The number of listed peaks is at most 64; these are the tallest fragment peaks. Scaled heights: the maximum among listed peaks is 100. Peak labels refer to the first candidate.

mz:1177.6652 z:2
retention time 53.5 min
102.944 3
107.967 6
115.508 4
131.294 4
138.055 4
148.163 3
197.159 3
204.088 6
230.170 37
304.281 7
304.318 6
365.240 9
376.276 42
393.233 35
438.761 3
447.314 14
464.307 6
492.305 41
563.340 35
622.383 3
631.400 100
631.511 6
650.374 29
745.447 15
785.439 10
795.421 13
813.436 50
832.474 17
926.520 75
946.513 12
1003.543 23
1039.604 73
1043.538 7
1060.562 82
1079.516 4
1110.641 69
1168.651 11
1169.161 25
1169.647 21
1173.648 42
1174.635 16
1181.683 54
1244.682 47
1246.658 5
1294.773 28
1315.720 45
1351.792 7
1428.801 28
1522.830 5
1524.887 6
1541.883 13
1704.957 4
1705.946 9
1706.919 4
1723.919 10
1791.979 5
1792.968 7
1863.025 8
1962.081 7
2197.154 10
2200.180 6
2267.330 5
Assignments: y(1) = 376.28 | y(2) = 447.31 | y(4) = 631.40 | y(5) = 745.45 | y(6) = 832.47 | y(7) = 946.51 | y(8) = 1003.54 | y(9) = 1060.56 | y(10) = 1173.65 | y(11) = 1244.68 | y(12) = 1315.72 | y(13) = 1428.80 | y(14) = 1541.88 | y(15) = 1704.96 | y(16) = 1791.98 | y(17) = 1863.03 | y(18) = 1962.08 | b(1) = 393.23 | b(2) = 492.31 | b(3) = 563.34 | b(4) = 650.37 | b(5) = 813.44 | b(6) = 926.52 | b(7) = 1039.60 | b(8) = 1110.64 | b(9) = 1181.68 | b(10) = 1294.77 | b(11) = 1351.79 | b(13) = 1522.83 | b(15) = 1723.92 | y(9)-NH3 = 1043.54 | b(5)-H2O = 795.42 | b(15)-NH3 = 1706.92 | a(1) = 365.24 | a(2) = 464.31 | a(5) = 785.44 | precursor-H2O^2 = 1168.65 | precursor-NH3^2 = 1169.16 | whole tag = 230.17 | y(16)+i = 1792.97
Match: [+229.1629]-YVASYLLAALGGNSNPSAK[+229.1629], 0.99
Precursor mass error: +4.7 ppm | Cleavages seen: 17 of 18 | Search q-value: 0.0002 | Precursor neutral mass: 2353.316 Da | Order not shown by the fragments: P16-S17

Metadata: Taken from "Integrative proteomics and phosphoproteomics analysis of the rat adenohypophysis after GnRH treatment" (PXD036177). Organism(s): Rattus norvegicus. Sample details: material: adenohypophysis; multiplexed conditions: negative control and GnRH (gonadorelin) treated. Enzyme: trypsin. Instrument used: Q Exactive HF. Fragmentation used: HCD.